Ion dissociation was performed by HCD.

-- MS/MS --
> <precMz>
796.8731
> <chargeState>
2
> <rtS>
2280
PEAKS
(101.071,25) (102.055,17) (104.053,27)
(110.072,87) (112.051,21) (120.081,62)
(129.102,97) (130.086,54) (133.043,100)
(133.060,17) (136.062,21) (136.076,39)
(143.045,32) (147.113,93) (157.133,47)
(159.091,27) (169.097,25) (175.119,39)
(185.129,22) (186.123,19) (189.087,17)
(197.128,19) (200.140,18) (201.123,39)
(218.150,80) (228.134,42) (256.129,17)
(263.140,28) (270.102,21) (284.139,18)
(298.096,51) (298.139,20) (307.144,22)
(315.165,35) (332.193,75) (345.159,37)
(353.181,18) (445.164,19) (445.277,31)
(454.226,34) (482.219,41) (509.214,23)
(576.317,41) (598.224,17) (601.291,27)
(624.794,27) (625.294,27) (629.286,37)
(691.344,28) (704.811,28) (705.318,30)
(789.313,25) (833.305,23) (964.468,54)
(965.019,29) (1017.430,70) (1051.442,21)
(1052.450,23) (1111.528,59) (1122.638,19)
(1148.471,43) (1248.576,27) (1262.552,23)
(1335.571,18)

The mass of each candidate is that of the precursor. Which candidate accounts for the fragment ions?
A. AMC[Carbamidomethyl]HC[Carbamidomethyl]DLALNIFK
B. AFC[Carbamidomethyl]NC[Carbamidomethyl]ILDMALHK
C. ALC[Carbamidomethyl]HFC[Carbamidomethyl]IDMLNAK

Answer: C
Match counts for b and y ions: 1 for A, 1 for B and 18 for C.

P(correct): 99%
Peak annotations: 104.053 imm(M) | 110.072 imm(H) | 120.081 imm(F) | 129.102 y1-H2O | 130.086 y1-NH3 | 133.043 imm(C(cam)) | 147.113 y1 | 157.133 a2 | 185.129 b2 | 200.140 y2-H2O | 201.123 y2-NH3 | 218.150 y2 | 228.134 internal LN | 270.102 internal C[Carbamidomethyl]H-CO | 298.096 internal C[Carbamidomethyl]H | 315.165 y3-NH3 | 332.193 y3 | 345.159 b3 | 445.164 internal C[Carbamidomethyl]HF | 445.277 y4 | 454.226 a4 | 482.219 b4 | 509.214 b8^2+ | 576.317 y5 | 601.291 a5 | 624.794 y10^2+ | 625.294 y10^2+ isotope | 629.286 b5 | 691.344 y6 | 704.811 y11^2+ | 705.318 y11^2+ isotope | 789.313 b6 | 1017.430 b8 | 1111.528 y9 | 1148.471 b9 | 1248.576 y10